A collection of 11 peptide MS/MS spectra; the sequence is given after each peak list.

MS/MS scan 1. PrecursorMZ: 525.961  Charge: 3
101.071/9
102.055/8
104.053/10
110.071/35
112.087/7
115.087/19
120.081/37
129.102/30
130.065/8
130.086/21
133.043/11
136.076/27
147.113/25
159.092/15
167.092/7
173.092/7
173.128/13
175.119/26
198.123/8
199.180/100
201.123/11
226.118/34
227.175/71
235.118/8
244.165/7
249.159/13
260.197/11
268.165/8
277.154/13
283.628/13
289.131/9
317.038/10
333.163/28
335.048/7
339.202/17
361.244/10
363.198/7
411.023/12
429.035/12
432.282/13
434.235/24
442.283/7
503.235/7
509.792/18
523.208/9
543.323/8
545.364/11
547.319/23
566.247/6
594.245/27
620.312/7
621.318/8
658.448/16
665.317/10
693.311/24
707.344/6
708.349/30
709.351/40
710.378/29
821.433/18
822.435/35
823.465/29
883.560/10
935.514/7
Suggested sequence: AGPHC[Carbamidomethyl]AVPQLIATLK
ID confidence: 0.99
Alternative assignments: none in contention
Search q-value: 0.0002 | Organism: Rattus norvegicus
Peak annotations:
101.071/9 (a2)
102.055/8 (unknown)
104.053/10 (unknown)
110.071/35 (immonium H)
112.087/7 (unknown)
115.087/19 (unknown)
120.081/37 (unknown)
129.102/30 (y1-18)
130.065/8 (unknown)
130.086/21 (y1-17)
133.043/11 (immonium C(cam))
136.076/27 (unknown)
147.113/25 (y1)
159.092/15 (unknown)
167.092/7 (unknown)
173.092/7 (unknown)
173.128/13 (unknown)
175.119/26 (unknown)
198.123/8 (a3)
199.180/100 (unknown)
201.123/11 (unknown)
226.118/34 (b3)
227.175/71 (unknown)
235.118/8 (unknown)
244.165/7 (unknown)
249.159/13 (unknown)
260.197/11 (y2)
268.165/8 (int. AVP)
277.154/13 (unknown)
283.628/13 (unknown)
289.131/9 (unknown)
317.038/10 (unknown)
333.163/28 (unknown)
335.048/7 (unknown)
339.202/17 (int. PQL)
361.244/10 (y3)
363.198/7 (unknown)
411.023/12 (unknown)
429.035/12 (unknown)
432.282/13 (y4)
434.235/24 (unknown)
442.283/7 (y8^2+)
503.235/7 (unknown)
509.792/18 (unknown)
523.208/9 (b5)
543.323/8 (unknown)
545.364/11 (y5)
547.319/23 (unknown)
566.247/6 (a6)
594.245/27 (b6)
620.312/7 (unknown)
621.318/8 (unknown)
658.448/16 (y6)
665.317/10 (a7)
693.311/24 (b7)
707.344/6 (unknown)
708.349/30 (unknown)
709.351/40 (unknown)
710.378/29 (unknown)
821.433/18 (unknown)
822.435/35 (unknown)
823.465/29 (unknown)
883.560/10 (y8)
935.514/7 (unknown)

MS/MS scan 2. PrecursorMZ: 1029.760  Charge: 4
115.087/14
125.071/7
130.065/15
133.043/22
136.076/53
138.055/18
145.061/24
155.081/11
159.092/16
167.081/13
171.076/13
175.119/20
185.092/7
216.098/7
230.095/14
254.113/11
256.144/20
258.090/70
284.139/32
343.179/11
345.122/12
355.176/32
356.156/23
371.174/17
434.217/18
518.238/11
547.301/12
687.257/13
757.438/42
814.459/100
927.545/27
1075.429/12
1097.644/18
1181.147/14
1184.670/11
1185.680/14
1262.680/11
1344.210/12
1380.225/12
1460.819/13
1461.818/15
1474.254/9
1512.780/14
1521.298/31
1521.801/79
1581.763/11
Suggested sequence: SGAGTEDSPC[Carbamidomethyl]IPWAYYSTVDRVKDLYSGLIGPLIVC[Carbamidomethyl]R
ID confidence: 0.90
Alternative assignments: none in contention
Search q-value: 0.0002 | Organism: Rattus norvegicus
Peak annotations:
115.087/14 (unknown)
125.071/7 (unknown)
130.065/15 (unknown)
133.043/22 (immonium C(cam))
136.076/53 (immonium Y)
138.055/18 (unknown)
145.061/24 (b2)
155.081/11 (int. GP)
159.092/16 (immonium W)
167.081/13 (int. SP-18)
171.076/13 (unknown)
175.119/20 (y1)
185.092/7 (int. SP)
216.098/7 (b3)
230.095/14 (int. PC[Carbamidomethyl]-28)
254.113/11 (unknown)
256.144/20 (int. PW-28)
258.090/70 (int. PC[Carbamidomethyl])
284.139/32 (int. PW)
343.179/11 (unknown)
345.122/12 (int. SPC[Carbamidomethyl])
355.176/32 (int. PWA)
356.156/23 (b5-18)
371.174/17 (int. PC[Carbamidomethyl]I)
434.217/18 (y3)
518.238/11 (int. PWAY)
547.301/12 (y4)
687.257/13 (b8-18)
757.438/42 (y6)
814.459/100 (y7)
927.545/27 (y8)
1075.429/12 (b11)
1097.644/18 (y10)
1181.147/14 (y21^2+)
1184.670/11 (y11)
1185.680/14 (y11 isotope)
1262.680/11 (y22^2+)
1344.210/12 (y23^2+)
1380.225/12 (unknown)
1460.819/13 (y13)
1461.818/15 (y13 isotope)
1474.254/9 (unknown)
1512.780/14 (y26-17^2+)
1521.298/31 (y26^2+)
1521.801/79 (y26^2+ isotope)
1581.763/11 (unknown)

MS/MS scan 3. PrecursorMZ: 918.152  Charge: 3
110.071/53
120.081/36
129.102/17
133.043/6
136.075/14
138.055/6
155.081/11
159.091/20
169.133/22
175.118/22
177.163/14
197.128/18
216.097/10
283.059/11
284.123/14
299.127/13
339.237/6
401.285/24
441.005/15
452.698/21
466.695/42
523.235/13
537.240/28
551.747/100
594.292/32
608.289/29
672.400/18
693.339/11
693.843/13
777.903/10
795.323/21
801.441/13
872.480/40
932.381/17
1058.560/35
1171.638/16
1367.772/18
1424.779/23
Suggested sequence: [Gln->pyro-Glu]-QRGPDEEHLGILGPVIWAEVGDIIR
ID confidence: 0.99
Alternative assignments: none in contention
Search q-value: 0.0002 | Organism: Rattus norvegicus
Peak annotations:
110.071/53 (immonium H)
120.081/36 (unknown)
129.102/17 (unknown)
133.043/6 (unknown)
136.075/14 (unknown)
138.055/6 (unknown)
155.081/11 (int. GP)
159.091/20 (immonium W)
169.133/22 (int. PV-28)
175.118/22 (y1)
177.163/14 (unknown)
197.128/18 (int. PV)
216.097/10 (unknown)
283.059/11 (unknown)
284.123/14 (unknown)
299.127/13 (unknown)
339.237/6 (unknown)
401.285/24 (y3)
441.005/15 (unknown)
452.698/21 (unknown)
466.695/42 (b8^2+)
523.235/13 (b9^2+)
537.240/28 (b5)
551.747/100 (b10^2+)
594.292/32 (unknown)
608.289/29 (b11^2+)
672.400/18 (y6)
693.339/11 (b13^2+)
693.843/13 (b13^2+ isotope)
777.903/10 (unknown)
795.323/21 (b7)
801.441/13 (y7)
872.480/40 (y8)
932.381/17 (b8)
1058.560/35 (y9)
1171.638/16 (y10)
1367.772/18 (y12)
1424.779/23 (y13)

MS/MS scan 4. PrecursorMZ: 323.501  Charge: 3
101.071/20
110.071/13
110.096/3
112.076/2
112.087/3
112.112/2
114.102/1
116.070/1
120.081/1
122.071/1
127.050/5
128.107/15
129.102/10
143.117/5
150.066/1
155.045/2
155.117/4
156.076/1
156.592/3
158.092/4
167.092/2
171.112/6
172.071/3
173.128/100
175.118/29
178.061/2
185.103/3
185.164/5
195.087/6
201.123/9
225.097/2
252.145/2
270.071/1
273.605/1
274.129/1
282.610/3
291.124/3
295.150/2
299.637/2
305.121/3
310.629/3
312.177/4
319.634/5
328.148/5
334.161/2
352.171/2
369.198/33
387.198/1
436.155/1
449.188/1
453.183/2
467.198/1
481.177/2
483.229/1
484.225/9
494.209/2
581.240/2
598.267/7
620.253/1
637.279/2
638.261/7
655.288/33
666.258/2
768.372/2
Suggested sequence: TVLGNDGHR
ID confidence: 0.99
Alternative assignments: none in contention
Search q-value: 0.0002
Peak annotations:
101.071/20 (unknown)
110.071/13 (immonium H)
110.096/3 (unknown)
112.076/2 (unknown)
112.087/3 (immonium R-17)
112.112/2 (unknown)
114.102/1 (unknown)
116.070/1 (unknown)
120.081/1 (unknown)
122.071/1 (unknown)
127.050/5 (unknown)
128.107/15 (unknown)
129.102/10 (unknown)
143.117/5 (int. LG-28)
150.066/1 (unknown)
155.045/2 (unknown)
155.117/4 (unknown)
156.076/1 (unknown)
156.592/3 (y2^2+)
158.092/4 (y1-17)
167.092/2 (int. GH-28)
171.112/6 (int. LG)
172.071/3 (int. GN)
173.128/100 (a2)
175.118/29 (y1)
178.061/2 (unknown)
185.103/3 (y3^2+)
185.164/5 (unknown)
195.087/6 (int. GH)
201.123/9 (b2)
225.097/2 (unknown)
252.145/2 (unknown)
270.071/1 (unknown)
273.605/1 (unknown)
274.129/1 (unknown)
282.610/3 (unknown)
291.124/3 (y5-17^2+)
295.150/2 (y2-17)
299.637/2 (y5^2+)
305.121/3 (unknown)
310.629/3 (unknown)
312.177/4 (y2)
319.634/5 (y6-17^2+)
328.148/5 (y6^2+)
334.161/2 (unknown)
352.171/2 (y3-17)
369.198/33 (y3)
387.198/1 (unknown)
436.155/1 (unknown)
449.188/1 (unknown)
453.183/2 (unknown)
467.198/1 (y4-17)
481.177/2 (unknown)
483.229/1 (unknown)
484.225/9 (y4)
494.209/2 (unknown)
581.240/2 (y5-17)
598.267/7 (y5)
620.253/1 (unknown)
637.279/2 (y6-18)
638.261/7 (y6-17)
655.288/33 (y6)
666.258/2 (unknown)
768.372/2 (y7)

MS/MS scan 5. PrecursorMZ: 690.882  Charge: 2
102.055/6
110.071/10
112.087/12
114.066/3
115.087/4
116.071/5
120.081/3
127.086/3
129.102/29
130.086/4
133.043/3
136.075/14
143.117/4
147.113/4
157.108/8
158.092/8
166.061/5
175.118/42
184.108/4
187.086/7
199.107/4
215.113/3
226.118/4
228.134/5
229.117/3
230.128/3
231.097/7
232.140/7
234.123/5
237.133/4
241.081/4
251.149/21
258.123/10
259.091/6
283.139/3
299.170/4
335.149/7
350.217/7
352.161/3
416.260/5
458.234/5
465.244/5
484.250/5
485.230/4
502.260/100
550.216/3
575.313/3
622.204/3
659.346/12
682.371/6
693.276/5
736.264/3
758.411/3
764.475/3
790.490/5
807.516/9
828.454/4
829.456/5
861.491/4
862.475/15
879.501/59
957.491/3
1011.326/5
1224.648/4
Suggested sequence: RPANILVDPTER
ID confidence: 0.90
Alternative assignments: none in contention
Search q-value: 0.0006 | Organism: Rattus norvegicus
Peak annotations:
102.055/6 (immonium E)
110.071/10 (unknown)
112.087/12 (immonium R-17)
114.066/3 (unknown)
115.087/4 (unknown)
116.071/5 (unknown)
120.081/3 (unknown)
127.086/3 (unknown)
129.102/29 (unknown)
130.086/4 (unknown)
133.043/3 (unknown)
136.075/14 (unknown)
143.117/4 (unknown)
147.113/4 (unknown)
157.108/8 (y1-18)
158.092/8 (y1-17)
166.061/5 (unknown)
175.118/42 (y1)
184.108/4 (unknown)
187.086/7 (unknown)
199.107/4 (int. PT)
215.113/3 (unknown)
226.118/4 (unknown)
228.134/5 (int. NI)
229.117/3 (unknown)
230.128/3 (unknown)
231.097/7 (int. TE)
232.140/7 (unknown)
234.123/5 (unknown)
237.133/4 (b2-17)
241.081/4 (unknown)
251.149/21 (unknown)
258.123/10 (unknown)
259.091/6 (unknown)
283.139/3 (int. PAN)
299.170/4 (int. ANI)
335.149/7 (unknown)
350.217/7 (unknown)
352.161/3 (unknown)
416.260/5 (unknown)
458.234/5 (unknown)
465.244/5 (unknown)
484.250/5 (y4-18)
485.230/4 (y4-17)
502.260/100 (y4)
550.216/3 (unknown)
575.313/3 (unknown)
622.204/3 (unknown)
659.346/12 (unknown)
682.371/6 (precursor-17^2+)
693.276/5 (unknown)
736.264/3 (unknown)
758.411/3 (unknown)
764.475/3 (b7)
790.490/5 (unknown)
807.516/9 (unknown)
828.454/4 (unknown)
829.456/5 (unknown)
861.491/4 (b8-18)
862.475/15 (b8-17)
879.501/59 (b8)
957.491/3 (unknown)
1011.326/5 (unknown)
1224.648/4 (y11)

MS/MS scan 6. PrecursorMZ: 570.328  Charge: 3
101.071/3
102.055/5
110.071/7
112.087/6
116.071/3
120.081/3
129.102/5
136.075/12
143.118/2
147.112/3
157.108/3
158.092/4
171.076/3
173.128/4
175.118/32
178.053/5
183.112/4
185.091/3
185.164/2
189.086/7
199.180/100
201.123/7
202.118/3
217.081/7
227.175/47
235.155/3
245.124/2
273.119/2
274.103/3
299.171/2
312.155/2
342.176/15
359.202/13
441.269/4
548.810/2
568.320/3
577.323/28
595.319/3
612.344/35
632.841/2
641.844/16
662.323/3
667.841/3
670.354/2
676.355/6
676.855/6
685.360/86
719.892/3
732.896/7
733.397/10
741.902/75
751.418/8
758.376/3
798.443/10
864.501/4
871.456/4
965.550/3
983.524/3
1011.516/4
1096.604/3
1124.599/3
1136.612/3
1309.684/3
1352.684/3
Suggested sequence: LLISEGNTLRPGVPSR
ID confidence: 0.99
Alternative assignments: none in contention
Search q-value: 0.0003 | Organism: Rattus norvegicus
Peak annotations:
101.071/3 (unknown)
102.055/5 (immonium E)
110.071/7 (unknown)
112.087/6 (immonium R-17)
116.071/3 (unknown)
120.081/3 (unknown)
129.102/5 (unknown)
136.075/12 (unknown)
143.118/2 (unknown)
147.112/3 (unknown)
157.108/3 (y1-18)
158.092/4 (y1-17)
171.076/3 (unknown)
173.128/4 (int. IS-28)
175.118/32 (y1)
178.053/5 (unknown)
183.112/4 (int. IS-18)
185.091/3 (int. PS)
185.164/2 (unknown)
189.086/7 (int. SE-28)
199.180/100 (a2)
201.123/7 (int. IS)
202.118/3 (unknown)
217.081/7 (int. SE)
227.175/47 (b2)
235.155/3 (unknown)
245.124/2 (y2-17)
273.119/2 (int. GNT)
274.103/3 (int. SEG)
299.171/2 (unknown)
312.155/2 (unknown)
342.176/15 (y3-17)
359.202/13 (y3)
441.269/4 (y8^2+)
548.810/2 (y10^2+)
568.320/3 (y11-18^2+)
577.323/28 (y11^2+)
595.319/3 (y6-17)
612.344/35 (y6)
632.841/2 (y12-18^2+)
641.844/16 (y12^2+)
662.323/3 (unknown)
667.841/3 (unknown)
670.354/2 (unknown)
676.355/6 (y13-18^2+)
676.855/6 (y13-18^2+ isotope)
685.360/86 (y13^2+)
719.892/3 (unknown)
732.896/7 (y14-18^2+)
733.397/10 (y14-18^2+ isotope)
741.902/75 (y14^2+)
751.418/8 (y7-17)
758.376/3 (unknown)
798.443/10 (y15^2+)
864.501/4 (y8-17)
871.456/4 (unknown)
965.550/3 (y9-17)
983.524/3 (unknown)
1011.516/4 (unknown)
1096.604/3 (unknown)
1124.599/3 (unknown)
1136.612/3 (y11-17)
1309.684/3 (unknown)
1352.684/3 (y13-17)

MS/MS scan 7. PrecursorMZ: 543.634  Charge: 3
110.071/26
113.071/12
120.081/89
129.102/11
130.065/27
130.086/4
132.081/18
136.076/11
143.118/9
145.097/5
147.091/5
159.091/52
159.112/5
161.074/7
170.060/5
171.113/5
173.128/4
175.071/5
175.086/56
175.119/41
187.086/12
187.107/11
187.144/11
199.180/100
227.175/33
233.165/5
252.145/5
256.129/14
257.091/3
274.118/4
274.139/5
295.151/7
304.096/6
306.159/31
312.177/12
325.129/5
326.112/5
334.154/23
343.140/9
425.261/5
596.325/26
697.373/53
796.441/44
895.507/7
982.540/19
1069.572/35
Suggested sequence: LIFWSSVVTGNLHR
ID confidence: 0.99
Alternative assignments: none in contention
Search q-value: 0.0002 | Organism: Rattus norvegicus
Peak annotations:
110.071/26 (immonium H)
113.071/12 (unknown)
120.081/89 (immonium F)
129.102/11 (unknown)
130.065/27 (unknown)
130.086/4 (unknown)
132.081/18 (unknown)
136.076/11 (unknown)
143.118/9 (unknown)
145.097/5 (unknown)
147.091/5 (unknown)
159.091/52 (immonium W)
159.112/5 (int. SV-28)
161.074/7 (unknown)
170.060/5 (unknown)
171.113/5 (unknown)
173.128/4 (unknown)
175.071/5 (int. SS)
175.086/56 (unknown)
175.119/41 (y1)
187.086/12 (unknown)
187.107/11 (int. SV)
187.144/11 (unknown)
199.180/100 (a2)
227.175/33 (b2)
233.165/5 (unknown)
252.145/5 (unknown)
256.129/14 (int. SSV-18)
257.091/3 (unknown)
274.118/4 (int. WS)
274.139/5 (int. SSV)
295.151/7 (y2-17)
304.096/6 (unknown)
306.159/31 (int. FW-28)
312.177/12 (y2)
325.129/5 (unknown)
326.112/5 (unknown)
334.154/23 (int. FW)
343.140/9 (unknown)
425.261/5 (y3)
596.325/26 (y5)
697.373/53 (y6)
796.441/44 (y7)
895.507/7 (y8)
982.540/19 (y9)
1069.572/35 (y10)

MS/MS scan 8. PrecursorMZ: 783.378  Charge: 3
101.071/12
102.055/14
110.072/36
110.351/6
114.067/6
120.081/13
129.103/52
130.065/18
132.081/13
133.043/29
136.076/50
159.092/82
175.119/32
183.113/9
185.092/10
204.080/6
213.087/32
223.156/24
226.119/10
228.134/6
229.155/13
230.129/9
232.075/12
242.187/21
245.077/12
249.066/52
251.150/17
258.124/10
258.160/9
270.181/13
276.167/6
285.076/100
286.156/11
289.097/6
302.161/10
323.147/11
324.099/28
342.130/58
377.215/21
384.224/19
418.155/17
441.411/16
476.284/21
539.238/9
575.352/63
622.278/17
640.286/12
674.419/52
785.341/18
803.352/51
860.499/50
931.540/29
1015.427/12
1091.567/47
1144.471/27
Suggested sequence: HIC[Carbamidomethyl]QTYPDEIC[Carbamidomethyl]AWVVVTTR
ID confidence: 0.99
Alternative assignments: none in contention
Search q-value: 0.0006
Peak annotations:
101.071/12 (immonium Q)
102.055/14 (immonium E)
110.072/36 (immonium H)
110.351/6 (unknown)
114.067/6 (unknown)
120.081/13 (unknown)
129.103/52 (unknown)
130.065/18 (unknown)
132.081/13 (unknown)
133.043/29 (immonium C(cam))
136.076/50 (immonium Y)
159.092/82 (immonium W)
175.119/32 (y1)
183.113/9 (unknown)
185.092/10 (int. PD-28)
204.080/6 (int. C[Carbamidomethyl]A-28)
213.087/32 (int. PD)
223.156/24 (a2)
226.119/10 (unknown)
228.134/6 (unknown)
229.155/13 (unknown)
230.129/9 (y4-17^2+)
232.075/12 (int. C[Carbamidomethyl]A)
242.187/21 (unknown)
245.077/12 (int. DE)
249.066/52 (unknown)
251.150/17 (b2)
258.124/10 (int. AW)
258.160/9 (int. WV-28)
270.181/13 (unknown)
276.167/6 (y2)
285.076/100 (unknown)
286.156/11 (int. WV)
289.097/6 (int. C[Carbamidomethyl]Q)
302.161/10 (unknown)
323.147/11 (unknown)
324.099/28 (unknown)
342.130/58 (int. PDE)
377.215/21 (y3)
384.224/19 (unknown)
418.155/17 (int. C[Carbamidomethyl]AW)
441.411/16 (unknown)
476.284/21 (y4)
539.238/9 (b4)
575.352/63 (y5)
622.278/17 (b5-18)
640.286/12 (b5)
674.419/52 (y6)
785.341/18 (b6-18)
803.352/51 (b6)
860.499/50 (y7)
931.540/29 (y8)
1015.427/12 (b8)
1091.567/47 (y9)
1144.471/27 (b9)

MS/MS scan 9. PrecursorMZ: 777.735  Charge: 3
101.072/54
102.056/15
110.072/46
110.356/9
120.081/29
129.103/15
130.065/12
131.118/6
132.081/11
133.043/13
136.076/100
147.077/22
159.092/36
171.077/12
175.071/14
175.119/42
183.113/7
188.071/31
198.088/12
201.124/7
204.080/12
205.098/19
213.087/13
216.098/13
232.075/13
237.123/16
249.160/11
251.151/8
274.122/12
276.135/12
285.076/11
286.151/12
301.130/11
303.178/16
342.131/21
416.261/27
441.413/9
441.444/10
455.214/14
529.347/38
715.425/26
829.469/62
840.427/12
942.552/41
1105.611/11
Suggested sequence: SSQSLLHSNGNTYLNWLLQR
ID confidence: 0.99
Alternative assignments: none in contention
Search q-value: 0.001
Peak annotations:
101.072/54 (immonium Q)
102.056/15 (unknown)
110.072/46 (immonium H)
110.356/9 (unknown)
120.081/29 (unknown)
129.103/15 (unknown)
130.065/12 (unknown)
131.118/6 (unknown)
132.081/11 (unknown)
133.043/13 (unknown)
136.076/100 (immonium Y)
147.077/22 (a2)
159.092/36 (immonium W)
171.077/12 (unknown)
175.071/14 (b2)
175.119/42 (y1)
183.113/7 (int. SL-18)
188.071/31 (unknown)
198.088/12 (int. SQ-18)
201.124/7 (int. SL)
204.080/12 (unknown)
205.098/19 (unknown)
213.087/13 (unknown)
216.098/13 (int. SQ)
232.075/13 (unknown)
237.123/16 (unknown)
249.160/11 (unknown)
251.151/8 (int. LH)
274.122/12 (unknown)
276.135/12 (unknown)
285.076/11 (unknown)
286.151/12 (y2-17)
301.130/11 (int. NW)
303.178/16 (y2)
342.131/21 (unknown)
416.261/27 (y3)
441.413/9 (unknown)
441.444/10 (unknown)
455.214/14 (unknown)
529.347/38 (y4)
715.425/26 (y5)
829.469/62 (y6)
840.427/12 (b8)
942.552/41 (y7)
1105.611/11 (y8)

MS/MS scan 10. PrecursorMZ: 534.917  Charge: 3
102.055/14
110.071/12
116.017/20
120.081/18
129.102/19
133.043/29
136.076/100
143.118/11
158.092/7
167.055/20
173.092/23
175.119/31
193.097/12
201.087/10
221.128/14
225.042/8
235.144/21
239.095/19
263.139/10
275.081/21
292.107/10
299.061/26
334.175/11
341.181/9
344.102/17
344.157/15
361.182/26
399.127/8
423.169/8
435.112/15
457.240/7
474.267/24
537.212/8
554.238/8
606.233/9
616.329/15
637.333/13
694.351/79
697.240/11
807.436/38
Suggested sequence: YVC[Carbamidomethyl]NC[Carbamidomethyl]VIGYIGER
ID confidence: 0.99
Alternative assignments: none in contention
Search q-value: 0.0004 | Organism: Rattus norvegicus
Peak annotations:
102.055/14 (immonium E)
110.071/12 (unknown)
116.017/20 (unknown)
120.081/18 (unknown)
129.102/19 (unknown)
133.043/29 (immonium C(cam))
136.076/100 (immonium Y)
143.118/11 (unknown)
158.092/7 (y1-17)
167.055/20 (unknown)
173.092/23 (unknown)
175.119/31 (y1)
193.097/12 (unknown)
201.087/10 (unknown)
221.128/14 (unknown)
225.042/8 (unknown)
235.144/21 (a2)
239.095/19 (unknown)
263.139/10 (b2)
275.081/21 (int. C[Carbamidomethyl]N)
292.107/10 (unknown)
299.061/26 (unknown)
334.175/11 (int. IGY)
341.181/9 (unknown)
344.102/17 (unknown)
344.157/15 (y3-17)
361.182/26 (y3)
399.127/8 (unknown)
423.169/8 (b3)
435.112/15 (int. C[Carbamidomethyl]NC[Carbamidomethyl])
457.240/7 (y4-17)
474.267/24 (y4)
537.212/8 (b4)
554.238/8 (unknown)
606.233/9 (unknown)
616.329/15 (unknown)
637.333/13 (y5)
694.351/79 (y6)
697.240/11 (b5)
807.436/38 (y7)

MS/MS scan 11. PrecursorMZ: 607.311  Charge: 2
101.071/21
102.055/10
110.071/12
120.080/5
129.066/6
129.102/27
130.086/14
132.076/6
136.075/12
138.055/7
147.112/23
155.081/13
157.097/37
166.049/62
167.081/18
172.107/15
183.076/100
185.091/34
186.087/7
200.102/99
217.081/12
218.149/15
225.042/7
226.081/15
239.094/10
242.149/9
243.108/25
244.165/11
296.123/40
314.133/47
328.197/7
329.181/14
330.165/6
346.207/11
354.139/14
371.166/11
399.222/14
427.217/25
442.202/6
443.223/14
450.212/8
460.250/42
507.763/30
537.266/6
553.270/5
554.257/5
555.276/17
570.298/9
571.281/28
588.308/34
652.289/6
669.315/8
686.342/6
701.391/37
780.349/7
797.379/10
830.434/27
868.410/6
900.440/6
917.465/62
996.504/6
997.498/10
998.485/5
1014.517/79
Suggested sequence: AQPSEIQNQAK
ID confidence: 0.99
Alternative assignments: none in contention
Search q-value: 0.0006 | Organism: Rattus norvegicus
Peak annotations:
101.071/21 (immonium Q)
102.055/10 (immonium E)
110.071/12 (unknown)
120.080/5 (unknown)
129.066/6 (unknown)
129.102/27 (y1-18)
130.086/14 (y1-17)
132.076/6 (unknown)
136.075/12 (unknown)
138.055/7 (unknown)
147.112/23 (y1)
155.081/13 (unknown)
157.097/37 (int. PS-28)
166.049/62 (unknown)
167.081/18 (int. PS-18)
172.107/15 (a2)
183.076/100 (b2-17)
185.091/34 (int. PS)
186.087/7 (unknown)
200.102/99 (b2)
217.081/12 (int. SE)
218.149/15 (y2)
225.042/7 (unknown)
226.081/15 (unknown)
239.094/10 (unknown)
242.149/9 (int. IQ)
243.108/25 (int. QN)
244.165/11 (unknown)
296.123/40 (int. PSE-18)
314.133/47 (int. PSE)
328.197/7 (y3-18)
329.181/14 (y3-17)
330.165/6 (int. SEI)
346.207/11 (y3)
354.139/14 (unknown)
371.166/11 (int. QNQ)
399.222/14 (unknown)
427.217/25 (int. PSEI)
442.202/6 (int. QNQA)
443.223/14 (y4-17)
450.212/8 (unknown)
460.250/42 (y4)
507.763/30 (y9^2+)
537.266/6 (unknown)
553.270/5 (unknown)
554.257/5 (unknown)
555.276/17 (int. PSEIQ)
570.298/9 (unknown)
571.281/28 (y5-17)
588.308/34 (y5)
652.289/6 (unknown)
669.315/8 (int. PSEIQN)
686.342/6 (unknown)
701.391/37 (y6)
780.349/7 (unknown)
797.379/10 (unknown)
830.434/27 (y7)
868.410/6 (b8)
900.440/6 (y8-17)
917.465/62 (y8)
996.504/6 (y9-18)
997.498/10 (y9-17)
998.485/5 (unknown)
1014.517/79 (y9)

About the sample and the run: Taxon: Rattus norvegicus. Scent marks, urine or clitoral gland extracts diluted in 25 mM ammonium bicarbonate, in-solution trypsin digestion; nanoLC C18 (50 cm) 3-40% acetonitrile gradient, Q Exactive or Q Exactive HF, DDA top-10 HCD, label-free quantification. Enzymatic digestion was performed using trypsin.